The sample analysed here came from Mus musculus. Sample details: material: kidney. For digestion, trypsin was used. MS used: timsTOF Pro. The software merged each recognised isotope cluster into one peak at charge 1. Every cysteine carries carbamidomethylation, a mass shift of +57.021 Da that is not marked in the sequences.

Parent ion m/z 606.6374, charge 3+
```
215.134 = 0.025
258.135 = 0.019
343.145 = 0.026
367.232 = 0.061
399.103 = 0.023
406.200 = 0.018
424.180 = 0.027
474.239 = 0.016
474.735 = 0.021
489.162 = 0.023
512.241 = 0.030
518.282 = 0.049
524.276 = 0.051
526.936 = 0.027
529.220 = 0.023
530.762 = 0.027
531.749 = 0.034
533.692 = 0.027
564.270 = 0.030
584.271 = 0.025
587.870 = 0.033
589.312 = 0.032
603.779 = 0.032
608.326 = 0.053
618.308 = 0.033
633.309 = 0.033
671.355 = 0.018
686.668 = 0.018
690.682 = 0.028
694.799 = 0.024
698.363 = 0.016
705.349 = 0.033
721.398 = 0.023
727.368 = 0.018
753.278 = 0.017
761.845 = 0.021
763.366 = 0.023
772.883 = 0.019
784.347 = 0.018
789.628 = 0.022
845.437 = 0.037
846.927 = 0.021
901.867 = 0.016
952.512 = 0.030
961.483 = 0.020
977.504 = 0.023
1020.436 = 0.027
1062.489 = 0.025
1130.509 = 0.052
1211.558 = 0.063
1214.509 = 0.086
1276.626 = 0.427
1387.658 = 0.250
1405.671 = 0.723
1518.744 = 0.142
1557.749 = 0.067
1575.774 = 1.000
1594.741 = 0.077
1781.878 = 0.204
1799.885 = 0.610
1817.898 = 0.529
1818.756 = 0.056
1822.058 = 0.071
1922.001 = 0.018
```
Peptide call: ELGLEK[hydroxyisobutyryl]DDKDAIEEK
Estimated probability: 90%
Chemical formula: C77H128N18O32; Mass error: -2.1 ppm; Bonds covered: 8 of 14; Protein match: Lon protease homolog, mitochondrial (Lonp1, Q8CGK3); Observed mass: 1816.890 Da
Fragment annotation:
y8 2+	474.239
y4	518.282
b5-H2O	524.276
y9 2+	531.749
y5	589.312
b12-H2O 2+	698.363
b13-NH3 2+	763.366
y9	1062.489
b10-H2O	1211.558
y10	1276.626
y11-H2O	1387.658
y11	1405.671
y12	1518.744
y13-H2O	1557.749
y13	1575.774
prec	1817.898